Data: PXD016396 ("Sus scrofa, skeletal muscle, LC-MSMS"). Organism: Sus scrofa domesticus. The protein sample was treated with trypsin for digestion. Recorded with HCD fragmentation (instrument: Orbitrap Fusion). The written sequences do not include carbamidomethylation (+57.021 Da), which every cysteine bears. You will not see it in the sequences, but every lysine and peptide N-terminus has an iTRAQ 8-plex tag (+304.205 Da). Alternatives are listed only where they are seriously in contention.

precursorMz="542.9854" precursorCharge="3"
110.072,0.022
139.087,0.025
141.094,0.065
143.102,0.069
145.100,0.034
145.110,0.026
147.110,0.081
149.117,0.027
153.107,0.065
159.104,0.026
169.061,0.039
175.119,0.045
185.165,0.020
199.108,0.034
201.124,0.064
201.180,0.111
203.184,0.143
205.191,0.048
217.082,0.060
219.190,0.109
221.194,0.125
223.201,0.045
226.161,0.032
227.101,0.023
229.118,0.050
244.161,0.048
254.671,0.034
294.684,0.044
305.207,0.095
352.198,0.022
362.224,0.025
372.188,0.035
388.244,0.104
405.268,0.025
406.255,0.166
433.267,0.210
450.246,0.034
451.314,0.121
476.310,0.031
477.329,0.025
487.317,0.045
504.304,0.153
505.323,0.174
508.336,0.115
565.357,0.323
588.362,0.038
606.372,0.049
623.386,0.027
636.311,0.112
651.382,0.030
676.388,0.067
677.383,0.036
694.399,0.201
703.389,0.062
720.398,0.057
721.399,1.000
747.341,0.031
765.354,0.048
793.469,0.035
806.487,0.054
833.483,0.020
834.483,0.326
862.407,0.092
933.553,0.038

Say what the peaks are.
y1 at 451.314, y1 2+ at 226.161, y2 at 508.336, y2 2+ at 254.671, y3 at 565.357, y4 at 694.399, y5 at 793.469, b1 at 406.255, b2 at 505.323, b3 at 606.372, b4 at 721.399, b5 at 834.483, b6 at 933.553, y4-H2O at 676.388, b2-H2O at 487.317, b3-H2O at 588.362, b4-H2O at 703.389, a2 at 477.329, a5 at 806.487, int VT at 201.124, int TD at 217.082, int DL at 229.118

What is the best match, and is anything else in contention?
1) TVTDLVEGGK [99%]

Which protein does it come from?
Titin (A0A480SN35), residues 15109 to 15118; it is shared, with other genes numbering 19.

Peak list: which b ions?
b1, b2, b3, b4, b5 and b6.

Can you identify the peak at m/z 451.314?
m/z 451.314 is y1: the last residue (K), charge 1+.